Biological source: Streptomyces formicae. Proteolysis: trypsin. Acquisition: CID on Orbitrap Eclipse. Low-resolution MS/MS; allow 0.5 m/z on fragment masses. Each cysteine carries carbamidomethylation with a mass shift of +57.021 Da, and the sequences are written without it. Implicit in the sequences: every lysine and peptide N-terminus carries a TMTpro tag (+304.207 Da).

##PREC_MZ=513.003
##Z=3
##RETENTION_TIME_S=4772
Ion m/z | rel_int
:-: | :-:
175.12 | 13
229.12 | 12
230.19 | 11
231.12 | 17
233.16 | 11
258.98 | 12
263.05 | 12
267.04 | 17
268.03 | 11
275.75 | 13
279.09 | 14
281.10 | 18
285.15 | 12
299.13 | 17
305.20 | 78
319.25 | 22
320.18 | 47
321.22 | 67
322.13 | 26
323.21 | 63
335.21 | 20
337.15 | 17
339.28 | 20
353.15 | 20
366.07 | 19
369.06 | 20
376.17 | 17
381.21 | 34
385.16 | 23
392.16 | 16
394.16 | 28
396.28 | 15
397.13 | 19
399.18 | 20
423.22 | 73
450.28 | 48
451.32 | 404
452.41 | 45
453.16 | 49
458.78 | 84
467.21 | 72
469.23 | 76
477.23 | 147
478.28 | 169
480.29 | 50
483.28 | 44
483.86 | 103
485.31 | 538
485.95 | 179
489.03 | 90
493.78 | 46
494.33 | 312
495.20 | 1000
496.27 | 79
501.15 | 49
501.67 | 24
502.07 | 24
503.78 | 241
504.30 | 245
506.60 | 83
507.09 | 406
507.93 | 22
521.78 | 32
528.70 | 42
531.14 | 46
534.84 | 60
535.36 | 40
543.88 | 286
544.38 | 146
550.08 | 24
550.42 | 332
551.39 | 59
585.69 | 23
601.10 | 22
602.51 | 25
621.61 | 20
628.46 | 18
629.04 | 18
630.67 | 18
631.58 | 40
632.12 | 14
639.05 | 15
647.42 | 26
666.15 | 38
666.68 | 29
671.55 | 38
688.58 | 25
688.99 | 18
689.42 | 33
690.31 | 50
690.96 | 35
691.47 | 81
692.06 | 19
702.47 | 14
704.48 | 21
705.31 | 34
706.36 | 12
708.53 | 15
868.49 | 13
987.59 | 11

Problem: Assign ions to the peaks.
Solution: y1 at 451.32; y1 M+1 at 452.41; b6++ at 458.78; b7-H2O++ at 485.31; b7++ at 494.33; y7++ at 504.30; parent-H2O+++ at 507.09; b8++ at 543.88; y2 at 550.42; y2 M+1 at 551.39; y4-NH3 at 691.47

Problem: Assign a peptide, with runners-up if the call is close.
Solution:
  LLLANSAVK: 0.99